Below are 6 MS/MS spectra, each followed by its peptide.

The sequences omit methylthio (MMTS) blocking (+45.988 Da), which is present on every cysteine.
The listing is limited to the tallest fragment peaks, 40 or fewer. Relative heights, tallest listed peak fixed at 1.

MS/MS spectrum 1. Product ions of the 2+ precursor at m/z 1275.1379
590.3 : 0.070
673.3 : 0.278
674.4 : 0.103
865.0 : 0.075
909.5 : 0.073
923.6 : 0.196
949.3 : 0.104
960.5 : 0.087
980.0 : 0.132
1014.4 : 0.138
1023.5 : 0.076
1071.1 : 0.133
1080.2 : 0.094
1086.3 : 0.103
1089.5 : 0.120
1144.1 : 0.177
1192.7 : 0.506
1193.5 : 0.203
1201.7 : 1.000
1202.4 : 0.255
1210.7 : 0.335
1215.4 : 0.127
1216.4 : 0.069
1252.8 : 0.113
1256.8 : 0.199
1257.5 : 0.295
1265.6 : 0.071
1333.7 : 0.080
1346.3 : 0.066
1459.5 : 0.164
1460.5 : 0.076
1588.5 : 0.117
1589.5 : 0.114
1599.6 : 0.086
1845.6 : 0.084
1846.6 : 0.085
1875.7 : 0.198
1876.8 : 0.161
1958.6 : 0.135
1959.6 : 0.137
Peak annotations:
m/z 590.3: y_5
m/z 960.5: y_9
m/z 1089.5: y_10 +E
m/z 1333.7: y_12 +MI
m/z 1599.6: y_14 +HE
m/z 1875.7: y_16 +LY
m/z 673.3: b_6
m/z 949.3: b_8 +LY
m/z 1086.3: b_9 +H
m/z 1215.4: b_10 +E
m/z 1346.3: b_11 +M
m/z 1459.5: b_12 +I
m/z 1588.5: b_13 +E
m/z 1845.6: b_16 +TGV
m/z 923.6: b_16(2+)
m/z 1958.6: b_17 +I
m/z 980.0: b_17(2+)
m/z 1023.5: b_18(2+) +S
m/z 1080.2: b_19(2+) +L
m/z 1144.1: b_20(2+) +K
m/z 1201.7: b_21(2+) +D
m/z 1192.7: b_21-H2O(2+)
m/z 1265.6: precursor-H2O(2+)
m/z 674.4: b_6 13C
m/z 1216.4: b_10 13C
m/z 1460.5: b_12 13C
m/z 1589.5: b_13 13C
m/z 1846.6: b_16 13C
m/z 1876.8: y_16 13C
m/z 1959.6: b_17 13C
Call: TREGNDLYHEMIETGVISLKDK via the M+1 peak
Certainty: 0.99
Molecular formula: C109H178N30O38S; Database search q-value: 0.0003; From protein: ATP synthase subunit beta (BEMITA_LOCUS2140, A0A9P0A2J4); Residues: 232-253; Precursor neutral mass: 2548.261 Da (M+1 peak)

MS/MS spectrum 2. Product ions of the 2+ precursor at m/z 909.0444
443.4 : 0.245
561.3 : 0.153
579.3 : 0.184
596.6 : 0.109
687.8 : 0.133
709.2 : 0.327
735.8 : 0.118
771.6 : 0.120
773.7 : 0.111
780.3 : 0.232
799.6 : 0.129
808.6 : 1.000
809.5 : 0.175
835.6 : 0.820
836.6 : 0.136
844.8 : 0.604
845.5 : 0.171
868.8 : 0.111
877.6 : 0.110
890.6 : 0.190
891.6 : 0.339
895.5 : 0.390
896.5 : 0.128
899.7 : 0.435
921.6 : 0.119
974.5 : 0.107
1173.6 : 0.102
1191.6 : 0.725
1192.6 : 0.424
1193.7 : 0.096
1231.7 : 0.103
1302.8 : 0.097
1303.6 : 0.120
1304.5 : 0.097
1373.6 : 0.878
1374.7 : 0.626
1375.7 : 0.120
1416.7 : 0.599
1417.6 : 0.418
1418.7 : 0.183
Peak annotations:
m/z 443.4: y_4
m/z 895.5: y_10
m/z 1191.6: y_13 +PAK
m/z 596.6: y_13(2+)
m/z 1416.7: y_15 +PK
m/z 808.6: y_17(2+) +AK
m/z 921.6: b_9
m/z 1231.7: b_13
m/z 1373.6: b_15 +AA
m/z 835.6: b_18(2+) +PAK
m/z 709.2: y_15(2+) or y_8-H2O
m/z 1302.8: b_14 or y_14-NH3
m/z 899.7: precursor-H2O(2+)
m/z 896.5: y_10 13C
m/z 1192.6: y_13 13C
m/z 1374.7: b_15 13C
m/z 1417.6: y_15 13C
Call: AEAKPKPAKPAAAAAPAKK via the M+1 peak
Certainty: 0.99
Molecular formula: C82H142N24O22; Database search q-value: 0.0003; From protein: Uncharacterized protein (BEMITA_LOCUS6289, A0A9P0ABS0); Residues: 39-57; Precursor neutral mass: 1816.074 Da (M+1 peak)

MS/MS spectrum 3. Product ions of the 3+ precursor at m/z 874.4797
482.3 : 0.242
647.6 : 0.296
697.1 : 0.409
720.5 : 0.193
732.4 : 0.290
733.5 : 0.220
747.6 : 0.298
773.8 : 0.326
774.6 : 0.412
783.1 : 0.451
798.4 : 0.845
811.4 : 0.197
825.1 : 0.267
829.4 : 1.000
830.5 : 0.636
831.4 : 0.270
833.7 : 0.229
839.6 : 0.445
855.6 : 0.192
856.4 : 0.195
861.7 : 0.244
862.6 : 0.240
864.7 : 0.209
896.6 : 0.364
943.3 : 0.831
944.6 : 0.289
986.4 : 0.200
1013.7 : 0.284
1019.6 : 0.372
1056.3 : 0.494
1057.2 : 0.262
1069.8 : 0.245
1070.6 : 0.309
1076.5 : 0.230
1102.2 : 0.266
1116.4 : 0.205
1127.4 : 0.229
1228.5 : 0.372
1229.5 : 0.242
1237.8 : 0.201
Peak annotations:
m/z 482.3: y_4
m/z 732.4: y_6 +HI
m/z 829.4: y_7 +P
m/z 943.3: y_8 +N
m/z 1056.3: y_9 +L
m/z 1127.4: y_10 +A
m/z 1228.5: y_11 +T
m/z 1019.6: y_18(2+)
m/z 1076.5: y_19(2+) +L
m/z 798.4: y_21(3+) +KL
m/z 647.6: b_11(2+)
m/z 697.1: b_12(2+) +V
m/z 747.6: b_13(2+) +T
m/z 783.1: b_14(2+) +A
m/z 839.6: b_15(2+) +L
m/z 896.6: b_16(2+) +N
m/z 1013.7: b_18(2+) +PH
m/z 1069.8: b_19(2+) +I
m/z 1237.8: b_22(2+) +GYD
m/z 811.4: y_7-H2O
m/z 773.8: b_14-H2O(2+)
m/z 720.5: b_6 or y_13(2+)
m/z 830.5: y_7 13C
m/z 1057.2: y_9 13C
m/z 1229.5: y_11 13C
Call: IDKLLHESLMLVTALNPHIGYDK via the M+1 peak
Certainty: 0.99
Molecular formula: C119H194N30O34S; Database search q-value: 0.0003; From protein: fumarate hydratase (BEMITA_LOCUS5487, A0A7S5HFZ5); Residues: 437-459; Precursor neutral mass: 2620.417 Da (M+1 peak)

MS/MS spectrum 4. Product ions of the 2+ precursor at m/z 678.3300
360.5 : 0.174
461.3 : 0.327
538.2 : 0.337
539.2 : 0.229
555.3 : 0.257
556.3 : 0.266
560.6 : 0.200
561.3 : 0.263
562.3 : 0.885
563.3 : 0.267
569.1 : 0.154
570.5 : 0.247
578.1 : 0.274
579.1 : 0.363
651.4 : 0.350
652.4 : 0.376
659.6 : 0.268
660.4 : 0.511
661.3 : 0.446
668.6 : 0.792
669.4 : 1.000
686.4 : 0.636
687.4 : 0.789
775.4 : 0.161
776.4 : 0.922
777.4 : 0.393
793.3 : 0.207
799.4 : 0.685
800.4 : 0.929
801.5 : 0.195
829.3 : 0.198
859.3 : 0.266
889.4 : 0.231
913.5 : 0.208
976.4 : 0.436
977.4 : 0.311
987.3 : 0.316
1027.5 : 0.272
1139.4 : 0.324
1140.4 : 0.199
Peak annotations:
m/z 461.3: y_4
m/z 562.3: y_5 +T
m/z 661.3: y_6 +V
m/z 776.4: y_7 +D
m/z 889.4: y_8 +L
m/z 976.4: y_9 +S
m/z 1139.4: y_10 +Y
m/z 570.5: y_10(2+)
m/z 579.1: b_5
m/z 793.3: b_7 +DV
m/z 561.3: b_5-H2O
m/z 775.4: b_7-H2O
m/z 668.6: precursor-H2O(2+)
m/z 563.3: y_5 13C
m/z 777.4: y_7 13C
m/z 977.4: y_9 13C
m/z 1140.4: y_10 13C
Call: TNYSLDVTTGQR via the M+1 peak
Certainty: 0.99
Molecular formula: C56H91N17O22; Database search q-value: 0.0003; From protein: RRM domain-containing protein (BEMITA_LOCUS1652, A0A9P0EYD6); Residues: 138-149; Precursor neutral mass: 1354.645 Da (M+1 peak)

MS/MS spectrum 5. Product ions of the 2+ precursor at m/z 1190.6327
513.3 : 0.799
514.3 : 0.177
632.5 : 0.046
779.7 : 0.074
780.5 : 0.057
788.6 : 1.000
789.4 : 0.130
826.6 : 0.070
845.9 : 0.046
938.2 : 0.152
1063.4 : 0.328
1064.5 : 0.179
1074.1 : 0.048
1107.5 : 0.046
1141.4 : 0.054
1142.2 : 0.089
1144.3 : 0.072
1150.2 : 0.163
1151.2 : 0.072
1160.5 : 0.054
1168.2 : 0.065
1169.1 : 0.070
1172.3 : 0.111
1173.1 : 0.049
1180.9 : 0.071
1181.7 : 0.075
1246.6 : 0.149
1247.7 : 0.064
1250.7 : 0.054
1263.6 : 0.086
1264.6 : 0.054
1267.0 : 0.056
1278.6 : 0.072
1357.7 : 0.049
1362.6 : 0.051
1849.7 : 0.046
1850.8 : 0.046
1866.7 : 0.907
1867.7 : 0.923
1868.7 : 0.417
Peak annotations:
m/z 513.3: y_4
m/z 826.6: y_7 +PTD
m/z 1263.6: y_11
m/z 632.5: y_11(2+)
m/z 788.6: y_14(2+) +AIQ
m/z 845.9: y_15(2+) +D
m/z 938.2: y_17(2+) +AL
m/z 1866.7: b_17
m/z 1246.6: y_11-NH3
m/z 1849.7: b_17-NH3
m/z 514.3: y_4 13C
m/z 1247.7: y_11-NH3 13C
m/z 1264.6: y_11 13C
m/z 1850.8: b_17-NH3 13C
m/z 1867.7: b_17 13C
Call: CLIEALDAIQPPSRPTDKPLR via the M+1 peak
Certainty: 0.90
Molecular formula: C103H175N29O31S2; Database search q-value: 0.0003; Precursor neutral mass: 2379.251 Da (M+1 peak)

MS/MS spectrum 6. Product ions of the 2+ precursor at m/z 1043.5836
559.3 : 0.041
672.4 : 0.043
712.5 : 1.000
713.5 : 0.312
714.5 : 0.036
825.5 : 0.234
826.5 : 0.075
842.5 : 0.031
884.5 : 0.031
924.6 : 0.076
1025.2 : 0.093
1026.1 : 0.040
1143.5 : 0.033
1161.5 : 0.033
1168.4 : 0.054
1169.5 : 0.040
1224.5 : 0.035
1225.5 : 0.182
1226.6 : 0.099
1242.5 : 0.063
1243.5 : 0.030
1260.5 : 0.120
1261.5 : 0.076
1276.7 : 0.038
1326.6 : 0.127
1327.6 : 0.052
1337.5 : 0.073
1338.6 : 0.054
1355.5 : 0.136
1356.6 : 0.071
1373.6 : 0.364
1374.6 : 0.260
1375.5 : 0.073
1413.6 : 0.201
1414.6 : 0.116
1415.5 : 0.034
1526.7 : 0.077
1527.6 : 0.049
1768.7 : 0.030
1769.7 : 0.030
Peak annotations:
m/z 712.5: y_7
m/z 825.5: y_8 +I
m/z 924.6: y_9 +V
m/z 1168.4: y_11 +DE
m/z 1225.5: y_12 +G
m/z 1326.6: y_13 +T
m/z 1413.6: y_14 +S
m/z 1526.7: y_15 +L
m/z 559.3: b_6
m/z 672.4: b_7 +L
m/z 1161.5: b_12
m/z 1260.5: b_13 +V
m/z 1373.6: b_14 +I
m/z 1768.7: b_18
m/z 842.5: b_9-H2O
m/z 1143.5: b_12-H2O
m/z 1242.5: b_13-H2O
m/z 1355.5: b_14-H2O
m/z 713.5: y_7 13C
m/z 826.5: y_8 13C
m/z 1169.5: y_11 13C
m/z 1226.6: y_12 13C
m/z 1261.5: b_13 13C
m/z 1327.6: y_13 13C
m/z 1374.6: b_14 13C
m/z 1414.6: y_14 13C
m/z 1527.6: y_15 13C
m/z 1769.7: b_18 13C
Call: LGALGFLSTGDEVIPANLGLK via the M+1 peak
Certainty: 0.90
Molecular formula: C95H157N23O29; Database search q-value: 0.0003; From protein: Carboxylic ester hydrolase (BEMITA_LOCUS12737, A0A9P0AH42); Residues: 159-179; Precursor neutral mass: 2085.153 Da (M+1 peak)

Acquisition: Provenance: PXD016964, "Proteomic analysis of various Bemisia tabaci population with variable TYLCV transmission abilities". The biological material was derived from Bemisia tabaci. Whole-body proteomes of nine laboratory-reared whitefly populations from two cryptic species (MEAM1 and MED) differing in their ability to transmit Tomato yellow leaf curl virus were compared. The aim was to find insect and bacterial symbiont proteins associated with efficient virus transmission, with three biological and three technical replicates per population. Digestion of the proteins employed trypsin. Instrument: LTQ Orbitrap Velos. Fragment tolerance: 0.5 m/z.